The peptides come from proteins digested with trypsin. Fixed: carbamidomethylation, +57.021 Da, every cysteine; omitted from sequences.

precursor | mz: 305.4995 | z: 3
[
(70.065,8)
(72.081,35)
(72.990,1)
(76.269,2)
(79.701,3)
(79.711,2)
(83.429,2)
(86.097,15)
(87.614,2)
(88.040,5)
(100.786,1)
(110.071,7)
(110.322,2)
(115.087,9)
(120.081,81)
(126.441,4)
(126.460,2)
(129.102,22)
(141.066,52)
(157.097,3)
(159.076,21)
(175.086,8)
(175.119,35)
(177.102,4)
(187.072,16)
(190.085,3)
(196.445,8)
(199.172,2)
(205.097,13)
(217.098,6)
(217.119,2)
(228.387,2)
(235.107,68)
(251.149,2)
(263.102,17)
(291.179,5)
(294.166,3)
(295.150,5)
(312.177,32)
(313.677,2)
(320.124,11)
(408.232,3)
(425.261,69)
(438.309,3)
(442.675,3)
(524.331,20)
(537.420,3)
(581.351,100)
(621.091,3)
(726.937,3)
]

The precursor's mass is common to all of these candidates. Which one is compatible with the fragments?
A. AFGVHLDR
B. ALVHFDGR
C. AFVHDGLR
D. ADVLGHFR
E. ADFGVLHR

Select E (ADFGVLHR).

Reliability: 99%
Matched peaks: 72.081 = Imm-V, 86.097 = Imm-L/I, 88.040 = Imm-D, 110.071 = Imm-H, 120.081 = Imm-F, 129.102 = internal GV-CO, 157.097 = internal GV, 159.076 = a2+, 175.119 = y1+, 177.102 = internal FG-CO, 187.072 = b2+, 205.097 = internal FG, 235.107 = internal DF-CO, 251.149 = internal LH, 263.102 = internal DF, 291.179 = y5++, 294.166 = y2-H2O+, 295.150 = y2-NH3+, 312.177 = y2+, 320.124 = internal DFG, 408.232 = y3-NH3+, 425.261 = y3+, 524.331 = y4+, 581.351 = y5+